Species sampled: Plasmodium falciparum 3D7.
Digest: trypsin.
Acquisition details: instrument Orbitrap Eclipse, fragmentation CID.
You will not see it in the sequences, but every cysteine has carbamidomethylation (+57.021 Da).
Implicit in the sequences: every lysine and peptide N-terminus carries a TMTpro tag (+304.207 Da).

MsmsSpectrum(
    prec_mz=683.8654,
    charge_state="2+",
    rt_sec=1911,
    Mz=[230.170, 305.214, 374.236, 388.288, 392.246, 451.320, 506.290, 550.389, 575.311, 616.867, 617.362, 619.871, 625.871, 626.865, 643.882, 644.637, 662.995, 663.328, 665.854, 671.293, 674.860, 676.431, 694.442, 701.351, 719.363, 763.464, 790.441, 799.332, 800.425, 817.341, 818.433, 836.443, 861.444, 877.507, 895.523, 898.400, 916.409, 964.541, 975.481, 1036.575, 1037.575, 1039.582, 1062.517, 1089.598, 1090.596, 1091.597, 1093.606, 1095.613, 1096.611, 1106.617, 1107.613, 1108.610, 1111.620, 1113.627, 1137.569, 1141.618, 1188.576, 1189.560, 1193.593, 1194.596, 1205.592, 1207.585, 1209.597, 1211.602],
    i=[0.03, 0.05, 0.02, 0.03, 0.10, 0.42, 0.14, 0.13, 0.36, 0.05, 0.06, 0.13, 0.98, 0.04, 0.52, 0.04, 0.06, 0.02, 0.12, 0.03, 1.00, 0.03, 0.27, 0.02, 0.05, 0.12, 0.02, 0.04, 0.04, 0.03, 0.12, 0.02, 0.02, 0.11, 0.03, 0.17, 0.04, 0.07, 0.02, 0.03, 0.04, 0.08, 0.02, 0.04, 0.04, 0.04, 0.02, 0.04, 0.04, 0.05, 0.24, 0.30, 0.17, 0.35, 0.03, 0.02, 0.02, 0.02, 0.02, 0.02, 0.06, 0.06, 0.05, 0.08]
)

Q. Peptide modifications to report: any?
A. Yes, the following: phosphorylation on S3.

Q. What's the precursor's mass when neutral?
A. First m/z − 1.00728, then × 2: 1365.716 Da.

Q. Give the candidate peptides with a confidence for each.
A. {"SNS[Phospho]GSVK": "99%"}

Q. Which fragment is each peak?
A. 305.214 = intact tag, 392.246 = b1, 451.320 = y1, 506.290 = b2, 550.389 = y2, 575.311 = b3-H3PO4, 674.860 = p-H2O 2+, 676.431 = y4-H2O, 694.442 = y4, 719.363 = b5-H3PO4, 763.464 = y5-H3PO4, 799.332 = b5-H2O, 817.341 = b5, 818.433 = b6-H3PO4, 861.444 = y5, 877.507 = y6-H3PO4, 898.400 = b6-H2O, 916.409 = b6, 975.481 = y6

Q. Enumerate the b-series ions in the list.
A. b1, b2, b5 and b6.

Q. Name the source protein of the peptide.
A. Uncharacterized protein (PF3D7_1467600, A0A144A2Q6), residues 1875 to 1881.

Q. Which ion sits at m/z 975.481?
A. m/z 975.481 is identified as y6, representing the last 6 residues (NSGSVK), charge 1+.

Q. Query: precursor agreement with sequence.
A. The expected m/z is 683.8648, making the error +0.9 ppm.